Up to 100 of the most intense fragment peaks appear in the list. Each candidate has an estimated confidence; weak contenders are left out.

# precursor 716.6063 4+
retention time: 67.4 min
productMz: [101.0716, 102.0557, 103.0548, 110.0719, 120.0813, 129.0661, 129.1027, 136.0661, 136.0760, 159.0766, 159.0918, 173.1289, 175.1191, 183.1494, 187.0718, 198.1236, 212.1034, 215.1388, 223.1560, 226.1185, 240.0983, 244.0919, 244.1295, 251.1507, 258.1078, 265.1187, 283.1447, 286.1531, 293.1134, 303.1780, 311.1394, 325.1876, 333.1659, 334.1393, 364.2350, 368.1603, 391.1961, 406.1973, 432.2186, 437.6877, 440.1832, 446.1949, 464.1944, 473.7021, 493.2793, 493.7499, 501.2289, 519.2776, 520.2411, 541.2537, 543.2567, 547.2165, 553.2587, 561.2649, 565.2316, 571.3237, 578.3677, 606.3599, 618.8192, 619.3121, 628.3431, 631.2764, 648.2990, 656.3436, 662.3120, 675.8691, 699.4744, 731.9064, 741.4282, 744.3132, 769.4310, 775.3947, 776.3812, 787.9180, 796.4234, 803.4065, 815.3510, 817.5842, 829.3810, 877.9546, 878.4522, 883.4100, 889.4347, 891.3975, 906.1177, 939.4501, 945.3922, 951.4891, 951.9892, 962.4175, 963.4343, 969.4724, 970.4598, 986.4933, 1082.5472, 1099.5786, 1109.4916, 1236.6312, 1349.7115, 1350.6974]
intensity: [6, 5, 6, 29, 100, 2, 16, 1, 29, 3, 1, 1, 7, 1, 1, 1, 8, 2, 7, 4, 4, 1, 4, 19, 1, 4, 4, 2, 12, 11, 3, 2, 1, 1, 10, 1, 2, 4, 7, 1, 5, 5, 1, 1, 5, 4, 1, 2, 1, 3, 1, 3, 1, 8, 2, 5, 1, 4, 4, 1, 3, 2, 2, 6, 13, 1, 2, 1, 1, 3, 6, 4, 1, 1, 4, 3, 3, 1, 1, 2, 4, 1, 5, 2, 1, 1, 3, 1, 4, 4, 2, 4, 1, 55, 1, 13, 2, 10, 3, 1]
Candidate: FN(deam)KEQQN(deam)AFYEILHLPNLTEEQR 65%; FN(deam)KEQQ(deam)NAFYEILHLPNLTEEQR 30%
The peaks do not settle the modification site.
Neutral mass: 2862.396 Da
Peak assignments (top candidate): 175.12: y1 | 303.18: y2 | 432.22: y3 | 561.26: y4 | 662.31: y5 | 775.39: y6 | 889.43: y7 | 986.49: y8 | 493.75: y8++ | 1099.58: y9 | 1236.63: y10 | 618.82: y10++ | 1349.71: y11 | 731.91: y12++ | 796.42: y13++ | 877.95: y14++ | 951.49: y15++ | 906.12: y22+++ | 391.20: b3 | 520.24: b4 | 648.30: b5 | 891.40: b7 | 446.19: b7++ | 962.42: b8 | 1109.49: b9 | 939.45: b15++ | 286.15: y2-NH3 | 543.26: y4-H2O | 969.47: y8-NH3 | 1082.55: y9-NH3 | 787.92: y13-NH3++ | 631.28: b5-NH3 | 437.69: b7-NH3++ | 945.39: b8-NH3 | 159.08: internal N(deam)A-CO | 187.07: internal N(deam)A | 212.10: internal PN | 215.14: internal LT | 223.16: internal LH-CO | 240.10: internal EQ-H2O | 244.09: internal QN(deam) | 244.13: internal N(deam)K | 251.15: internal LH | 258.11: internal EQ | 265.12: internal YE-CO | 283.14: internal FY-CO | 293.11: internal YE | 311.14: internal FY | 325.19: internal LPN | 334.14: internal N(deam)AF | 364.24: internal ILH | 406.20: internal YEI | 440.18: internal FYE | 493.28: internal EILH | 501.23: internal N(deam)KEQ | 519.28: internal YEIL | 101.07: Imm-Q | 102.06: Imm-E | 110.07: Imm-H | 120.08: Imm-F | 136.08: Imm-Y | 878.45: y14++ M+1

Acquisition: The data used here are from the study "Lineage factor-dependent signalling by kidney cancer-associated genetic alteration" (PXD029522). Source species: Homo sapiens. Sample details: material: cells; health: clear cell renal cell carcinoma; treatment: rabbit IgG control pull-down. Cleaved with trypsin. The instrument was Q Exactive, and the fragmentation method was HCD.